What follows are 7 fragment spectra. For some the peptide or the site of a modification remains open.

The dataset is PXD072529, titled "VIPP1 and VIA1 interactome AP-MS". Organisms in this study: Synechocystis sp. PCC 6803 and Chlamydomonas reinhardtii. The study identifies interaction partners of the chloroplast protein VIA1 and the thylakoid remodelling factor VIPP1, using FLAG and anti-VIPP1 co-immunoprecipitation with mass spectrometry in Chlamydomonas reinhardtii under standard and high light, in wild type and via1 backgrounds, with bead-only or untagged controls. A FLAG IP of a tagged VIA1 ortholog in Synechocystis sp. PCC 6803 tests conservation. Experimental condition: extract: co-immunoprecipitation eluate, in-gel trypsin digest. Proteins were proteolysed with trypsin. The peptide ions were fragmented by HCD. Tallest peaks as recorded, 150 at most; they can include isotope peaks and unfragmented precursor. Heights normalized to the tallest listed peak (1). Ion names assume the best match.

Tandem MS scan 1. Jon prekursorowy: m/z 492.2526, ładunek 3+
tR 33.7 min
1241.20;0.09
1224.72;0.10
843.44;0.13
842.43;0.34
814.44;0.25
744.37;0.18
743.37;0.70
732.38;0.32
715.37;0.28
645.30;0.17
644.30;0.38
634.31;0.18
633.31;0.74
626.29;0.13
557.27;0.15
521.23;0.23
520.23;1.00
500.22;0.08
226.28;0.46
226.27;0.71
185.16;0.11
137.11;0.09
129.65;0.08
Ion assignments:
* 520.23 = y4
* 633.31 = y5 +I
* 732.38 = y6 +V
* 557.27 = b5
* 644.30 = b6 +S
* 743.37 = b7 +V
* 842.43 = b8 +V
* 626.29 = b6-H2O
* 715.37 = a7
* 814.44 = a8
* 521.23 = y4 iso1
* 634.31 = y5 iso1
* 645.30 = b6 iso1
* 744.37 = b7 iso1
* 843.44 = b8 iso1
Likeliest peptide: VREGDSVVIGQC[+57.0215]R
Estimated probability: 90%
PTMs: carbamidomethylation on C12; Bond coverage: 5 of 12; Order taken from the database: V1-D5, G10-R13

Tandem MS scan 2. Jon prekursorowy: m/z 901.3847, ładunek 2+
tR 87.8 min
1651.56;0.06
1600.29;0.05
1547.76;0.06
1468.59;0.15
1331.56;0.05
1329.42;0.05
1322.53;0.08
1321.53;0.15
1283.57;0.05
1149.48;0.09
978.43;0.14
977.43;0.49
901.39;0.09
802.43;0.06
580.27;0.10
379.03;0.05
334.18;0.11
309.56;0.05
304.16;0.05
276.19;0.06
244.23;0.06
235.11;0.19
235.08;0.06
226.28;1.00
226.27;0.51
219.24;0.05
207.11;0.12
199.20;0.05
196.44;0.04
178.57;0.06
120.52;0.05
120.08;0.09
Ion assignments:
* 580.27 = y4
* 977.43 = y8
* 1149.48 = y10 +GD
* 1321.53 = y12 +GD
* 1468.59 = y13 +F
* 235.11 = b2 +SF
* 334.18 = b3 +V
* 207.11 = a2
* 901.39 = parent++
* 304.16 = internal VFG
* 120.08 = immonium F
* 978.43 = y8 iso1
* 1322.53 = y12 iso1
Likeliest peptide: SFVFGDGDPNADFEER
Estimated probability: 90%
PTMs: none; Bond coverage: 6 of 15; Order taken from the database: S1-F2, G5-D6, G7-D8, P9-D12, F13-R16

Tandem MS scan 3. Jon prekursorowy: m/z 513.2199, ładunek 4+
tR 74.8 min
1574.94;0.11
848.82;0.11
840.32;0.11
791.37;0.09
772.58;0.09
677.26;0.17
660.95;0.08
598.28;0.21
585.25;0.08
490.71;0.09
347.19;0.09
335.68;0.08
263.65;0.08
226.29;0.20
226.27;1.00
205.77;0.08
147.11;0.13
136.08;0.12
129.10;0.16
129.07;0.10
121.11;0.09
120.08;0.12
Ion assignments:
* 147.11 = y1 +K
* 490.71 = y7++
* 677.26 = y10++ +DEE
* 848.82 = y13++ +EDV
* 129.07 = b2 +AG
* 598.28 = b6
* 129.10 = y1-H2O
* 840.32 = y13-NH3++
* 120.08 = immonium F
* 136.08 = immonium Y
Likeliest peptide: AGPKEDVDEEDFQEYLK with a calcium ion in place of two protons (+37.947 Da); the site is not settled
Estimated probability: 40%

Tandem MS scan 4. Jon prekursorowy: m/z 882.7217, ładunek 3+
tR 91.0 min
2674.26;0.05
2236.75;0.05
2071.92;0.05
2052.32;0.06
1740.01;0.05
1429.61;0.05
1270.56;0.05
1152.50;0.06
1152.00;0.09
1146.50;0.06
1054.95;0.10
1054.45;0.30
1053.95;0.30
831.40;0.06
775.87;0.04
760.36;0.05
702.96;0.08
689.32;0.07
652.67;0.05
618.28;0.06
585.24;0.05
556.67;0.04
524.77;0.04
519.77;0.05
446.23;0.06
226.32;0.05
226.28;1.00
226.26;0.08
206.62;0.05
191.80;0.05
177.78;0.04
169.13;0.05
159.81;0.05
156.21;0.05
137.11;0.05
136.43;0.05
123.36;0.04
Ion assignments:
* 446.23 = y4
* 618.28 = y6 +GD
* 689.32 = y7 +A
* 760.36 = y8 +A
* 831.40 = y9 +A
* 1429.61 = y15
* 1053.95 = y22++
* 1152.00 = y24++ +PV
* 1146.50 = b11
* 1054.45 = y22++ iso1
* 1054.95 = y22++ iso2
* 1152.50 = y24++ iso1
Likeliest peptide: DDLPVPGGEFPAPADGEEAAAGDAEAR with a sodium ion in place of a proton (+21.982 Da) (unlocalised)
Estimated probability: 40%

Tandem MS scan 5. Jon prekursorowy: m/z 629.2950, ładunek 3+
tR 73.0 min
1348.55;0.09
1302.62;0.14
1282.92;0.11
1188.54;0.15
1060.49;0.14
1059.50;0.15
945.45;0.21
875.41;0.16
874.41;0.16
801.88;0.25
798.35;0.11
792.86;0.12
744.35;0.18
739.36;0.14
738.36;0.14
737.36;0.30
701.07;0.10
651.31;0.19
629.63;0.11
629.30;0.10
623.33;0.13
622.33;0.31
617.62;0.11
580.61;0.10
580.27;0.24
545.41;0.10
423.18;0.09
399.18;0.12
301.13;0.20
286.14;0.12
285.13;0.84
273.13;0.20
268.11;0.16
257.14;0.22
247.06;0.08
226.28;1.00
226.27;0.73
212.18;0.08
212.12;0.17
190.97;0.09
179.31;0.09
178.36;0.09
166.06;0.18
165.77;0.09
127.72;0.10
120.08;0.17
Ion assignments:
* 622.33 = y5
* 737.36 = y6 +D
* 945.45 = y8 +AH
* 1059.50 = y9 +N
* 1188.54 = y10 +E
* 651.31 = y11++ +L
* 744.35 = y12++ +W
* 580.27 = y14+++ +HN
* 285.13 = b2 +FH
* 399.18 = b3 +N
* 792.86 = y13-NH3++
* 257.14 = a2
* 629.30 = parent+++
* 120.08 = immonium F
* 286.14 = b2 iso1
* 580.61 = y14+++ iso1
* 629.63 = parent+++ iso1
* 738.36 = y6 iso1
Likeliest peptide: FHNWLENAHDW[+3.9949]AVSR
Estimated probability: 85%
PTMs: oxidation to kynurenine on W11; Bond coverage: 9 of 14; Order taken from the database: A8-H9, W11-R15

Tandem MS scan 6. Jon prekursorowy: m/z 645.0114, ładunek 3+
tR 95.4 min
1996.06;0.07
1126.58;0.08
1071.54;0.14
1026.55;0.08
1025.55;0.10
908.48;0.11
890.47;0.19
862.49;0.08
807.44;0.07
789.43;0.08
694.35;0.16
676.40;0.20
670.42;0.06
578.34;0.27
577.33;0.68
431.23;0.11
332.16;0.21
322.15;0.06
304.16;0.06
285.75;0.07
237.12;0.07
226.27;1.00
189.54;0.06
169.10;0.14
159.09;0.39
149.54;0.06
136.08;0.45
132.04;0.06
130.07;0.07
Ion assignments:
* 577.33 = y5
* 676.40 = y6 +V
* 862.49 = y7 +W
* 1025.55 = y8 +Y
* 1126.58 = y9 +T
* 694.35 = b6
* 807.44 = b7 +L
* 908.48 = b8 +T
* 1071.54 = b9 +Y
* 789.43 = b7-H2O
* 890.47 = b8-H2O
* 169.10 = internal PA
* 332.16 = internal PAY
* 431.23 = internal VPAY
* 136.08 = immonium Y
* 159.09 = immonium W
* 578.34 = y5 iso1
* 1026.55 = y8 iso1
Likeliest peptide: LLHN[+0.9840]NTLTYWVPAYVK
Estimated probability: 45%
Other possibilities: LLHNN[+0.9840]TLTYWVPAYVK (prob. 40%)

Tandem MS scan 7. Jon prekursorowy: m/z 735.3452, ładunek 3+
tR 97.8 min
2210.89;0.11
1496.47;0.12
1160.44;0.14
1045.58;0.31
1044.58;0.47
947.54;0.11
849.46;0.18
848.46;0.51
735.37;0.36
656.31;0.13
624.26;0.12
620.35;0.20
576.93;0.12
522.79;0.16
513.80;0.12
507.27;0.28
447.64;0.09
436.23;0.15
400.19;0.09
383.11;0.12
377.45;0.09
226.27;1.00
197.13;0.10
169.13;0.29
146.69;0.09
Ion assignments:
* 436.23 = y3 +AW[+3.9949]R
* 507.27 = y4 +A
* 620.35 = y5 +L
* 848.46 = y7 +LD
* 1044.58 = y9 +PV
* 522.79 = y9++
* 1160.44 = b13
* 624.26 = b7-H2O
* 169.13 = internal PV-CO
* 197.13 = internal PV
* 849.46 = y7 iso1
* 1045.58 = y9 iso1
Likeliest peptide: ESGPDGVGAM[+15.9949]GGEPVLDLAAW[+3.9949]R
Estimated probability: 40%